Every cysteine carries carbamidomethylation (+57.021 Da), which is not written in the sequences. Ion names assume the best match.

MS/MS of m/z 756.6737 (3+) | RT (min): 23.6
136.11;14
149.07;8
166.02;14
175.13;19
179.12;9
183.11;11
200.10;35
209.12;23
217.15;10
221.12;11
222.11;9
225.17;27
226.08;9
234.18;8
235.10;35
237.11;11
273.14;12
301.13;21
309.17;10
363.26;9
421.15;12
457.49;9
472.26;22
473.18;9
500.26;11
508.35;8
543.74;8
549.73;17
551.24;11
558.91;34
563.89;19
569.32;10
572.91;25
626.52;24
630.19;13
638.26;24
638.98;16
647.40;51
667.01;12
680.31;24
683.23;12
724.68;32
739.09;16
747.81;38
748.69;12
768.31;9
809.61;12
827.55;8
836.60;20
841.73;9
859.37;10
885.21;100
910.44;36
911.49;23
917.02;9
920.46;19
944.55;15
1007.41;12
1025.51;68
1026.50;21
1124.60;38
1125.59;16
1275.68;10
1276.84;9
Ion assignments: 175.13 y1 +R; 551.24 y4 +NVY; 680.31 y5 +E; 910.44 y7 +TE; 1025.51 y8 +D; 1124.60 y9 +V; 768.31 y13^2+; 836.60 y14^2+ +H; 885.21 y15^2+ +P; 200.10 b2 +AQ; 363.26 b3 +Y; 500.26 b4 +H; 920.46 b8; 1007.41 b9 +S; 572.91 b10^2+ +H; 859.37 b15^2+; 827.55 y14-H2O^2+; 944.55 y16-H2O^2+; 183.11 b2-NH3; 563.89 b10-H2O^2+; 472.26 a4; 569.32 a5; 136.11 Y immonium; 911.49 y7 M+1; 1026.50 y8 M+1; 1125.59 y9 M+1
Candidate: AQYHPHADSHVDTEENVYR - 99%
Modified residues: none
Mass error: +0.0 ppm
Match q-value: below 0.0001
From protein: IolE protein (MSMEG_4665, A0R190)
Location: 157-175
Species: Mycolicibacterium smegmatis
Measured neutral mass: 2266.999 Da
Order not shown by the fragments: A1-Q2, A7-D8, T13-E14, N16-Y18

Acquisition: The sample was obtained from Mycolicibacterium smegmatis. Digestion: trypsin. The instrument in this experiment was Orbitrap Fusion. Fragment m/z values are accurate only to about 0.5.